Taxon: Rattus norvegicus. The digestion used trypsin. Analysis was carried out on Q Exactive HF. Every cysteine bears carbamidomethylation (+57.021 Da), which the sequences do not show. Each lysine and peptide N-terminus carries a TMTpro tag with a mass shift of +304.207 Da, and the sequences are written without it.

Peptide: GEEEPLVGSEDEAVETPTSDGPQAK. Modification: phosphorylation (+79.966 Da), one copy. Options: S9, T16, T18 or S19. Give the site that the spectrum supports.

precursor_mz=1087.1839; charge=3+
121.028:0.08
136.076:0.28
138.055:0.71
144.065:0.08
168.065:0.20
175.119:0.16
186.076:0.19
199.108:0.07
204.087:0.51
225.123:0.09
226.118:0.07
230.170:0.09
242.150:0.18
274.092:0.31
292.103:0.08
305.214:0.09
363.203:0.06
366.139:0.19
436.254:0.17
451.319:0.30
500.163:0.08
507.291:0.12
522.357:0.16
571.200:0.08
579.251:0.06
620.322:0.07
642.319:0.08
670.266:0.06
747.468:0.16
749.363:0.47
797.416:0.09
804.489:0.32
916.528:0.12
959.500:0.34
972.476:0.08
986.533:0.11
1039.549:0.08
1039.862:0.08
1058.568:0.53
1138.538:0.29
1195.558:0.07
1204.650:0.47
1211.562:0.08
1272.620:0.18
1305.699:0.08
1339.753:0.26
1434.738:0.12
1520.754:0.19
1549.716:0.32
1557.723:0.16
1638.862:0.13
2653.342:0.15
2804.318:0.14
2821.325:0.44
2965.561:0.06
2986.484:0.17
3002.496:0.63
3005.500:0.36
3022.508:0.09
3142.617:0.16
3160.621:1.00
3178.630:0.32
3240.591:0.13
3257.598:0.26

Checked against y(10) at 1305.699 and y(11) at 1434.738: S9 fits, no fit for T16. When tested against y(9) at 1204.650, y(10) at 1305.699 and y(11) at 1434.738, the placement at S9 holds and the placement at T18 does not. Putting the modification on S9 matches y(9) at 1204.650, y(10) at 1305.699 and y(11) at 1434.738; putting it on S19 does not. The modification resides on S9; written in full, GEEEPLVGS(ph)EDEAVETPTSDGPQAK.

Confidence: 0.99
Explained peaks:
- 305.214: cleaved tag
- 451.319: y(1)
- 522.357: y(2)
- 620.322: b(3)
- 747.468: y(4)
- 749.363: b(4)
- 804.489: y(5)
- 959.500: b(6)
- 1058.568: b(7)
- 1204.650: y(9)
- 1305.699: y(10)
- 1434.738: y(11)
- 1557.723: b(12)-H3PO4